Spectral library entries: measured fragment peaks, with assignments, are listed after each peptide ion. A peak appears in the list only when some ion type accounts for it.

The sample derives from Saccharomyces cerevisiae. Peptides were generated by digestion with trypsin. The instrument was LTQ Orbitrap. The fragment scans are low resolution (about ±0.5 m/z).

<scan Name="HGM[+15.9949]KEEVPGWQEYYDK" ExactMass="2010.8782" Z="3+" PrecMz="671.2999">
<masses>262.17 414.31 462.73 584.23 588.48 593.49 643.12 648.56 794.55 827.46 828.52 845.53 876.18 938.19 1088.53 1185.48 1186.53</masses>
<heights>30 153 48 95 39 999 48 37 35 459 94 95 88 45 55 274 101</heights>
<label>"y2" "b7++" "b8++" "b10++ or y9-H2O++" "y4" "y9++" "y10++" "b11++" "b13++" "b7" "b7 isotope" "y6" "b14++" "y15++" "y8" "y9" "y9 isotope"</label>
</scan>
Match confidence: 95%

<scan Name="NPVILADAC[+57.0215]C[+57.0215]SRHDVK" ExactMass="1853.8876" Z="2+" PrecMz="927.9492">
<masses>293.30 294.19 311.17 424.20 520.30 591.37 608.46 659.80 706.40 723.43 773.15 805.32 822.78 854.90 871.22 883.52 884.63 901.53 919.20 1061.40 1132.55 1133.54 1247.55 1318.62 1319.65 1357.79 1431.71 1432.70 1494.84 1609.75</masses>
<heights>65 94 120 145 81 75 73 71 59 193 138 999 153 561 69 173 114 81 411 68 635 466 201 296 125 112 222 69 62 111</heights>
<label>"b3-H2O" "b3-NH3" "b3" "b4" "b5-NH3" "b6-NH3" "b6" "y11++" "b7-NH3" "b7" "y13++" "b14++" "y14++" "b15++" "y15++" "y7-H2O" "y7-H2O isotope" "y7" "prec-H2O++" "y8" "y9" "y9 isotope" "y10" "y11" "y11 isotope" "b12" "y12" "y12 isotope" "b13" "b14"</label>
</scan>
Match confidence: 99%